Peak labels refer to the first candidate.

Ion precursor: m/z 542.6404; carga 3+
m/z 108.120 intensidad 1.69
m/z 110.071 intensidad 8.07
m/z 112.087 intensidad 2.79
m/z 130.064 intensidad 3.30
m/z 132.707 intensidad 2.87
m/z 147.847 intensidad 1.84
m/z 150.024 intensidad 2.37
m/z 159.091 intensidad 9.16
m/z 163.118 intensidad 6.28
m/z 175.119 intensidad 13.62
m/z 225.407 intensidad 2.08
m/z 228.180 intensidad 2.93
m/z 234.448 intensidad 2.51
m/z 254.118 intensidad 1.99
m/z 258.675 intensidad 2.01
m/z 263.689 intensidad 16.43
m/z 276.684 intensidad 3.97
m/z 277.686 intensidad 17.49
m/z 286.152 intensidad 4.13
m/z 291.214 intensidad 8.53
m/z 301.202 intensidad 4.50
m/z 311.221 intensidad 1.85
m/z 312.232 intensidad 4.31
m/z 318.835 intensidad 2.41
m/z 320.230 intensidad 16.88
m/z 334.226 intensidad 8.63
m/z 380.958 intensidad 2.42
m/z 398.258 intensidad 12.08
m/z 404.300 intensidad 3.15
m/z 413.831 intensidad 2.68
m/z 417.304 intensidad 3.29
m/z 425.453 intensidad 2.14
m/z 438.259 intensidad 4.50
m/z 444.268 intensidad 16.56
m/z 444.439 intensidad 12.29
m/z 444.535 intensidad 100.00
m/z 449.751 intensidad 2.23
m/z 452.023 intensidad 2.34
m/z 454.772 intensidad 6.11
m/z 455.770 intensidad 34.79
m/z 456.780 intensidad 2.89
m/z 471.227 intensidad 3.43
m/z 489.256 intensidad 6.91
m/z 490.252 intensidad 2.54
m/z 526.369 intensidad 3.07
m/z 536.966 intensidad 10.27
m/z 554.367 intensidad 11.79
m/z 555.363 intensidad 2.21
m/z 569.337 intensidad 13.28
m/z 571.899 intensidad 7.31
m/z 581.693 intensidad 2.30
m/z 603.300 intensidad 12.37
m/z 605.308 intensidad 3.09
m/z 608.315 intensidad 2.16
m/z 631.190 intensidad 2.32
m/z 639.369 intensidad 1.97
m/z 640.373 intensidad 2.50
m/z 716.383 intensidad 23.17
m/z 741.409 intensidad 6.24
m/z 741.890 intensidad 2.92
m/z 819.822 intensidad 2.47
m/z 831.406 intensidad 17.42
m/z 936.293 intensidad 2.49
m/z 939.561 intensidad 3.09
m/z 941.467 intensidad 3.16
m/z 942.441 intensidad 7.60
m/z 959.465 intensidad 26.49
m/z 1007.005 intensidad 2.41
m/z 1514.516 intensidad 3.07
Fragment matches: 175.119 = y1+ +R; 489.256 = y3+ +WQ; 603.300 = y4+ +N; 716.383 = y5+ +L; 831.406 = y6+ +D; 959.465 = y7+ +Q; 605.308 = y9++ +HI; 417.304 = b1+ +(+144.10)-K(+144.10); 554.367 = b2+ +H; 277.686 = b2++; 334.226 = b3++ +I; 398.258 = b4++ +Q; 455.770 = b5++ +D; 569.337 = b7++ +LN; 286.152 = y2-NH3+; 941.467 = y7-H2O+; 942.441 = y7-NH3+; 471.227 = y7-H2O++; 526.369 = a2+; 536.966 = p-NH3+++; 110.071 = H immonium; 112.087 = R-NH3 immonium; 159.091 = W immonium
Match: (+144.10)-K(+144.10)HIQDLNWQR
Posterior probability: 0.99
Molecular formula: C67[13C]6H116N22[15N]2O18; Precursor mass error: -2.9 ppm; Intensity explained: 47%; Cleavages seen: 8 of 9; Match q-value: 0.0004; Protein: Pre-mRNA-splicing factor SPF27 (BCAS2, O75934); Location: 158-167; Order taken from the database: W8-Q9

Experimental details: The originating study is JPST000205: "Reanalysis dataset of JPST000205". The analysed material came from Homo sapiens. Sample details: strain: HCT116; material: cells; health: colorectal cancer; itraq mix: metastatic clone (116, 117) vs non-metastatic parent clone (114, 115). The peptides result from digestion with trypsin. The instrument was LTQ Orbitrap Velos.